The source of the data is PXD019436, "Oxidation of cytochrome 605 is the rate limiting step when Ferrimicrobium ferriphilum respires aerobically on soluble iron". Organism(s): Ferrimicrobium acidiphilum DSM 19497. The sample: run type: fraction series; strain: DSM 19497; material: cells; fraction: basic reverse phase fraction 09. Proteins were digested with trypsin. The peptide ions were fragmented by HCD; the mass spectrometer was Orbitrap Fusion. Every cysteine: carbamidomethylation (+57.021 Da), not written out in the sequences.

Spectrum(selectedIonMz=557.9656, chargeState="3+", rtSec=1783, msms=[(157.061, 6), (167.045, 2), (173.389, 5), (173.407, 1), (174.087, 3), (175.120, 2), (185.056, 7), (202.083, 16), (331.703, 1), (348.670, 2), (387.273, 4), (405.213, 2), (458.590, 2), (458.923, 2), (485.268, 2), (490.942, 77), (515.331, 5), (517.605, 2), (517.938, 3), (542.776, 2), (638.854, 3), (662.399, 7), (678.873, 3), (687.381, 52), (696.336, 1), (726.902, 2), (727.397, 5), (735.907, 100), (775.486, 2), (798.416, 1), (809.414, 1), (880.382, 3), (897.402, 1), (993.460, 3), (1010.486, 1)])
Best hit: SNPPSREQ[Deamidated]IFQVIR (90%)
PTMs: deamidation on Q8; Elemental formula: C73H118N22O23; Theoretical neutral mass: 1670.8740 Da; Error: +0.6 ppm; Matched intensity: 91%; Cleavages seen: 8 of 13; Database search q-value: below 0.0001; Protein match: Acyl carrier protein (acpP1, A0A0D8FWQ1); Neutral mass: 1670.875 Da; Order taken from the database: S1-N2, S5-Q8, V12-I13
Fragment annotation: y1 175.12, y3 387.27, y4 515.33, y5 662.40, y5 2+ 331.70, y6 775.49, y10 2+ 638.85, y11 2+ 687.38, y11 3+ 458.59, y12 2+ 735.91, y12 3+ 490.94, b2 202.08, b8 897.40, b9 1010.49, y11-NH3 2+ 678.87, y12-H2O 2+ 726.90, y12-NH3 2+ 727.40, b2-NH3 185.06, b8-NH3 880.38, b9-NH3 993.46, a2 174.09, internal PPSREQ[Deamidated] 696.34, y11 3+ isotope 458.92